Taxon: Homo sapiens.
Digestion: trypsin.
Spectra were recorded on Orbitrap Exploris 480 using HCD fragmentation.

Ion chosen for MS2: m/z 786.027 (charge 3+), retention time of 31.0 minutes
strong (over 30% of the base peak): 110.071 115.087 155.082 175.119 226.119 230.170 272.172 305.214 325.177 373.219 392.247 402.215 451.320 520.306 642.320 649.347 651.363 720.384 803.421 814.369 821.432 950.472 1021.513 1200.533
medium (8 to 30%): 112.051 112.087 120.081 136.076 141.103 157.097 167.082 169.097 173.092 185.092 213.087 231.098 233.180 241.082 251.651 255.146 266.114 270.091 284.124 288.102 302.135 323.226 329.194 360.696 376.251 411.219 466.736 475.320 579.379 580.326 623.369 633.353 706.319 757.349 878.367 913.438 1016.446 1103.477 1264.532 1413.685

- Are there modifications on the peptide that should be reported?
  Yes. Modification entry: a TMTpro tag on the N-terminus and oxidation on M15.

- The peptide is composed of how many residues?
  Length: 20 residues.

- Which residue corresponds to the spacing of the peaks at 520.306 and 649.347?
  Peak-to-peak difference 129.041; matches glutamate (E), residue mass 129.043.

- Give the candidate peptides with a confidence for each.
  [+304.2071]-SQEATEAAPSCVGDM[+15.9949]ADTPR - very strong

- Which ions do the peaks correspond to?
  imm. R-NH3 = 112.087 | y1 = 175.119 | y2-NH3 = 255.146 | internal PSC-H2O = 270.091 | y2 = 272.172 | internal EAT-H2O = 284.124 | internal PSC = 288.102 | internal EAT = 302.135 | intact tag = 305.214 | y3 = 373.219 | b1 = 392.247 | b2 = 520.306 | y6-CH4SO = 642.320 | b3 = 649.347 | y6 = 706.319 | b4 = 720.384 | y7-CH4SO = 757.349 | b5-H2O = 803.421 | y8-CH4SO = 814.369 | b5 = 821.432 | y8 = 878.367 | y9-CH4SO = 913.438 | b6 = 950.472 | y10-CH4SO = 1016.446 | b7 = 1021.513 | y11-CH4SO = 1103.477 | y12-CH4SO = 1200.533 | y12 = 1264.532